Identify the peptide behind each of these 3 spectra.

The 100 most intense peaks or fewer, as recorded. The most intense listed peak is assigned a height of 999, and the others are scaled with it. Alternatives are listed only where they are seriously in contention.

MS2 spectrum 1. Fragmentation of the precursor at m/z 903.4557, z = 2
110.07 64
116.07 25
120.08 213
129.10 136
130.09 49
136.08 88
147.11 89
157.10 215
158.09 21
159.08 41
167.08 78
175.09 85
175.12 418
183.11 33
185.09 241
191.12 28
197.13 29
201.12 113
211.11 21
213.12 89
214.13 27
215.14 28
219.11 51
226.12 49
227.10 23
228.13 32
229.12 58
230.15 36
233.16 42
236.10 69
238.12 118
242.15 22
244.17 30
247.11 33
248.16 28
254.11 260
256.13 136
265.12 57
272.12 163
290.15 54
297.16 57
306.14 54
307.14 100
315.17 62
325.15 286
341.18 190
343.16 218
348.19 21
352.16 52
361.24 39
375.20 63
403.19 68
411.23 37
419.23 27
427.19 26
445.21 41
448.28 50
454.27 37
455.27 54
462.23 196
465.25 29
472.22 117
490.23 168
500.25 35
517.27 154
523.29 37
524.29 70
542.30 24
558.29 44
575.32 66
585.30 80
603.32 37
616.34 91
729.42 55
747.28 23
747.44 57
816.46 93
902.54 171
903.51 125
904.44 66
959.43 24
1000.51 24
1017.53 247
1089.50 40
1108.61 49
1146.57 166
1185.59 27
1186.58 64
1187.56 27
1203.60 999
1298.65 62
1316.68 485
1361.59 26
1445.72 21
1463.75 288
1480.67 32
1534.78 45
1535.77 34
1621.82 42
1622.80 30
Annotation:
175.12  y1 +R
290.15  y2 +D
517.27  y4 +NL
616.34  y5 +V
729.42  y6 +L
816.46  y7 +S
1017.53  y9 +NS
1146.57  y10 +E
1203.60  y11 +G
1316.68  y12 +L
1463.75  y13 +F
1534.78  y14 +A
1621.82  y15 +S
185.09  b2 +SP
272.12  b3 +S
343.16  b4 +A
490.23  b5 +F
603.32  b6 +L
158.09  y1-NH3
500.25  y4-NH3
1000.51  y9-NH3
1185.59  y11-H2O
1186.58  y11-NH3
167.08  b2-H2O
254.11  b3-H2O
325.15  b4-H2O
472.22  b5-H2O
585.30  b6-H2O
157.10  a2
315.17  a4
462.23  a5
575.32  a6
159.08  internal-SA
183.11  internal-SL-H2O
191.12  internal-AF-CO
201.12  internal-SL
219.11  internal-AF
228.13  internal-NL
229.12  internal-LD
238.12  internal-PSA-H2O
256.13  internal-PSA
306.14  internal-SAF
419.23  internal-SAFL
120.08  imm. F
1535.77  y14 isotope
Ranking:
- SPSAFLGENSSLVNLDR (prob. 0.99)

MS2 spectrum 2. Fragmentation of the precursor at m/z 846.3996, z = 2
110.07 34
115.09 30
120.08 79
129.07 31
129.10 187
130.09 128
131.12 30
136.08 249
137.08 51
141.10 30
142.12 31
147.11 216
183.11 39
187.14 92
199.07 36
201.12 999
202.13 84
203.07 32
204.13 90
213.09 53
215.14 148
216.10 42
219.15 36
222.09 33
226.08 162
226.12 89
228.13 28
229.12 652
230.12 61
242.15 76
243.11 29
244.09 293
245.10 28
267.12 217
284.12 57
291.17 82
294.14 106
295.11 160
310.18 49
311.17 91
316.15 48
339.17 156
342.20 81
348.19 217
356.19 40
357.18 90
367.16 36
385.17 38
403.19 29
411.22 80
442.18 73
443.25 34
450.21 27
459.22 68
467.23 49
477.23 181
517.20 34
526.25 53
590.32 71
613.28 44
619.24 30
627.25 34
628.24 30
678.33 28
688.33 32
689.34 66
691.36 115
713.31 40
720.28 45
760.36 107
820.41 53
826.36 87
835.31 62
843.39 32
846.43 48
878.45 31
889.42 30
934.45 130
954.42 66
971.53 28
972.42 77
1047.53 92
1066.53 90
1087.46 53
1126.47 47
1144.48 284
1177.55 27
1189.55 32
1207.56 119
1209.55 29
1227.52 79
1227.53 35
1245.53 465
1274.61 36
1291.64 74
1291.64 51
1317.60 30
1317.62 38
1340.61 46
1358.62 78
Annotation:
147.11  y1 +K
204.13  y2 +G
291.17  y3 +S
348.19  y4 +G
477.23  y5 +E
590.32  y6 +I
691.36  y7 +T
820.41  y8 +E
934.45  y9 +N
1047.53  y10 +L
1207.56  y11 +C[+57.0215]
244.09  b2 +EN
357.18  b3 +L
129.10  y1-H2O
130.09  y1-NH3
459.22  y5-H2O
1189.55  y11-H2O
1317.62  y12-H2O
226.08  b2-H2O
339.17  b3-H2O
467.23  b4-H2O
627.25  b5-H2O
628.24  b5-NH3
216.10  a2
245.10  b2 isotope
Ranking:
- ENLQC[+57.0215]LNETIEGSGK (prob. 0.99)

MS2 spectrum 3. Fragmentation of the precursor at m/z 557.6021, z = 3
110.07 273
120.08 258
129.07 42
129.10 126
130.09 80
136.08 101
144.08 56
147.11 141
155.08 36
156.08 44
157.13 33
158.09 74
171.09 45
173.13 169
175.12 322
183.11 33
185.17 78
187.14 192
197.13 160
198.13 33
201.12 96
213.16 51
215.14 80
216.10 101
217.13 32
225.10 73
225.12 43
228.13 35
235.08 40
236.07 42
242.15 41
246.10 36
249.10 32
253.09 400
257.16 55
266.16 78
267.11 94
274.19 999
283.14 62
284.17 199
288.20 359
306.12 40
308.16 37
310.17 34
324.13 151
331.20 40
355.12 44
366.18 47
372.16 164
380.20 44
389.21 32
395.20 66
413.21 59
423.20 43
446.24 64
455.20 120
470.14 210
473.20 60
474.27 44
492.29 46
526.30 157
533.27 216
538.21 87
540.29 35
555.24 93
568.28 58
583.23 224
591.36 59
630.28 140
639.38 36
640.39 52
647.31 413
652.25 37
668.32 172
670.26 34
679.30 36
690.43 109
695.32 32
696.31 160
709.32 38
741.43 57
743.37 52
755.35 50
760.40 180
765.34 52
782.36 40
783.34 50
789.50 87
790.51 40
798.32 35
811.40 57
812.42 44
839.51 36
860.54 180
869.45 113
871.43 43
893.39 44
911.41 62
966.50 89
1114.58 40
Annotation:
175.12  y1 +R
274.19  y2 +V
389.21  y3 +D
446.24  y4 +G
533.27  y5 +S
647.31  y6 +N
760.40  y7 +L
355.12  b3 +GC[+57.0215]H
470.14  b4 +D
583.23  b5 +L
696.31  b6 +L
783.34  b7 +S
911.41  b8 +Q
158.09  y1-NH3
257.16  y2-NH3
630.28  y6-NH3
743.37  y7-NH3
871.43  y8-NH3
765.34  b7-H2O
893.39  b8-H2O
555.24  a5
668.32  a6
755.35  a7
366.18  internal-HDL
110.07  imm. H
Ranking:
- GC[+57.0215]HDLLSQLNSGDVR (prob. 0.99)

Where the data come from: Organisms in this study: Spodoptera frugiperda and Trichoplusia ni. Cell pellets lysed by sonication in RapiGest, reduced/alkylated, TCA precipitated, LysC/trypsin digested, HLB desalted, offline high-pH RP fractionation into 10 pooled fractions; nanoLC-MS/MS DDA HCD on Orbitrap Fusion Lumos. Proteins were digested with trypsin. These are deconvoluted peaks, so an ion of higher charge, the precursor included, can appear at its 1+ m/z.